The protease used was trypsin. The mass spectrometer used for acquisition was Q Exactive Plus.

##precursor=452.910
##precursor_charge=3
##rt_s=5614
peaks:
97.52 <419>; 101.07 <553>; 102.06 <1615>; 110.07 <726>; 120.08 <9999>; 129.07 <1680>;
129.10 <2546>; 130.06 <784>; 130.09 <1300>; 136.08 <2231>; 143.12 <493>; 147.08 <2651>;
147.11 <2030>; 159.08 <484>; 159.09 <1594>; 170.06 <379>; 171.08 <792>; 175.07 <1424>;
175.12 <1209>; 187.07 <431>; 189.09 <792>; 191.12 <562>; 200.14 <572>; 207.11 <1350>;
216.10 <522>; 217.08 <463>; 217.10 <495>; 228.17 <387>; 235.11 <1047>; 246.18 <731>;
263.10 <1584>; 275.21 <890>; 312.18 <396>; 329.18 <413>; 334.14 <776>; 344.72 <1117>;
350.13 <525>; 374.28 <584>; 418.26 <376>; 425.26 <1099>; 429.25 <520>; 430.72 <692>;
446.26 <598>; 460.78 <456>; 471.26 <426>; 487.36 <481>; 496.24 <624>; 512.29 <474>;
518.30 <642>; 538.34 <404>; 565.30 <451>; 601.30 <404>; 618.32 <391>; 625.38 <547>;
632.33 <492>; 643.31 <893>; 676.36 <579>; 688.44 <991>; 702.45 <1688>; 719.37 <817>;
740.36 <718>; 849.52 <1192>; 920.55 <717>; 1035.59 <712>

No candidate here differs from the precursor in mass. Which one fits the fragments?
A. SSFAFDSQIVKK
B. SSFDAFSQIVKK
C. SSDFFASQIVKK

Answer: B

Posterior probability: 99%
Interpreted peaks:
- y1, 147.11
- y2, 275.21
- y3, 374.28
- y4, 487.36
- y6, 702.45
- y7, 849.52
- y7 2+, 425.26
- y8, 920.55
- y8 2+, 460.78
- y9, 1035.59
- y9 2+, 518.30
- b2, 175.07
- y1-H2O, 129.10
- y1-NH3, 130.09
- a2, 147.08
- internal DA-CO, 159.08
- internal DA, 187.07
- internal SF-CO, 207.11
- internal SQ, 216.10
- internal SF-H2O, 217.10
- internal VK, 228.17
- internal SF, 235.11
- internal FD, 263.10
- internal SQI, 329.18
- internal FDA, 334.14
- internal SFD, 350.13
- imm Q, 101.07
- imm F, 120.08
Looks chimeric with: KLDNFPFGYEK [z=3] - b4 471.26, y4 496.24, b5 618.32, y5 643.31, y6 740.36